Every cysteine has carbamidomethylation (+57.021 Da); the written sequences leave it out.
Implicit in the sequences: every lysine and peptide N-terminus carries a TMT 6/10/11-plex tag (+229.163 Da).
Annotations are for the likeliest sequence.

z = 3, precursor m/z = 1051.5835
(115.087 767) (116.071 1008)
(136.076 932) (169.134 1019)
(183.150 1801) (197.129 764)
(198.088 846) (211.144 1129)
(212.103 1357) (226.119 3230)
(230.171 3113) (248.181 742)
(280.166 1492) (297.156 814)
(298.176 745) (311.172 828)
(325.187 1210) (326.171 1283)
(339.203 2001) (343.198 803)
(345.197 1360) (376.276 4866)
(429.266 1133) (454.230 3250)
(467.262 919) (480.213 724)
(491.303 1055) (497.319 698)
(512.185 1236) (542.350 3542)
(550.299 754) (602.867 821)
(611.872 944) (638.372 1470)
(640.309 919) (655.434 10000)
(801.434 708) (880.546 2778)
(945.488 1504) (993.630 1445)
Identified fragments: {"655.434": "b4", "542.350": "b3", "454.230": "int PIQD", "230.171": "cleaved tag", "880.546": "b6", "339.203": "int LPQ", "280.166": "int PVT-H2O", "993.630": "b7", "326.171": "int PLD", "325.187": "int QPV", "429.266": "b2", "116.071": "y1", "467.262": "int PQLQ", "640.309": "int PIQDW", "343.198": "int LQT", "298.176": "int PVT"}
Best match: QALLPQLQTLGLPIQDWPLDQPVTAAP (confidence 60%); else none of these (confidence 40%)
Measured neutral mass: 3151.729 Da

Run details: Organism: Synechococcus elongatus PCC 7942 = FACHB-805. Recorded for this sample: strain: PCC 7942. Proteins were proteolysed with trypsin. Data acquired on Q Exactive HF.